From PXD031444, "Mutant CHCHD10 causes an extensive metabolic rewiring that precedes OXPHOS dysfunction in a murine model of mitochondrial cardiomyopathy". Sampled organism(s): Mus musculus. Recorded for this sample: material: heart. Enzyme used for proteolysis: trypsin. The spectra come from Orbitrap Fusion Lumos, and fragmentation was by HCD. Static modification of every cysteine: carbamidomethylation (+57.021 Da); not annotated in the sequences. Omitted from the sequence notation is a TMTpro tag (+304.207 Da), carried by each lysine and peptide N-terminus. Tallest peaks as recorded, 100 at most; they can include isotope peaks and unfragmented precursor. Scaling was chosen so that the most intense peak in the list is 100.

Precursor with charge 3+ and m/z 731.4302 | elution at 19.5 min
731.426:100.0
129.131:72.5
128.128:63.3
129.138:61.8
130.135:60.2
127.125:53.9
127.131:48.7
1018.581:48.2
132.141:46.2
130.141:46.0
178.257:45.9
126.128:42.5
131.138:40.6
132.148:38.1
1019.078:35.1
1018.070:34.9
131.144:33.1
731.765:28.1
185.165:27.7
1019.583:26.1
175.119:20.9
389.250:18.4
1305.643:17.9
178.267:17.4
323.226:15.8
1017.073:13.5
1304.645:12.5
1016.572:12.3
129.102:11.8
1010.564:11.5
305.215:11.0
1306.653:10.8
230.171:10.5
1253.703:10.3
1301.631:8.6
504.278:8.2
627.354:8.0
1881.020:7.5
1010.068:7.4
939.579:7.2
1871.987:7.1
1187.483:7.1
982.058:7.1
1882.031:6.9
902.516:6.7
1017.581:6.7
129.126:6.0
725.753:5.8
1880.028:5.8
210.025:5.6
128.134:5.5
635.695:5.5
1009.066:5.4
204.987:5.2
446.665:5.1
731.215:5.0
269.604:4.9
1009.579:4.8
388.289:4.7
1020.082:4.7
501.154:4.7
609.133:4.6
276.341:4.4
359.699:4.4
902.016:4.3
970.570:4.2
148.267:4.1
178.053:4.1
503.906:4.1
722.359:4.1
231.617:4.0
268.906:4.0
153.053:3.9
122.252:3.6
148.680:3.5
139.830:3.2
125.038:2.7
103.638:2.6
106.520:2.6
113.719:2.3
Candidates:
- SKDKTSEDTIR - 0.90
Theoretical neutral mass: 2191.2630 Da; Intensity explained: 61%; Protein match: Ribosome-recycling factor, mitochondrial (Mrrf, Q9D6S7); Location: 222-232; Precursor neutral mass: 2191.269 Da; Stretches of unproven order: S1-D3, K4-E7, T9-I10
Fragment ions:
- 126.128: tag reporter
- 127.125: tag reporter
- 127.131: tag reporter
- 128.128: tag reporter
- 128.134: tag reporter
- 129.126: tag reporter
- 129.131: tag reporter
- 129.138: tag reporter
- 130.135: tag reporter
- 130.141: tag reporter
- 131.138: tag reporter
- 131.144: tag reporter
- 132.141: tag reporter
- 132.148: tag reporter
- 175.119: y1
- 305.215: cleaved tag
- 389.250: y3
- 504.278: y4
- 627.354: y8²⁺
- 725.753: p-NH3³⁺
- 731.426: p³⁺
- 731.765: p³⁺+i
- 902.516: b8²⁺
- 939.579: b3
- 1253.703: y8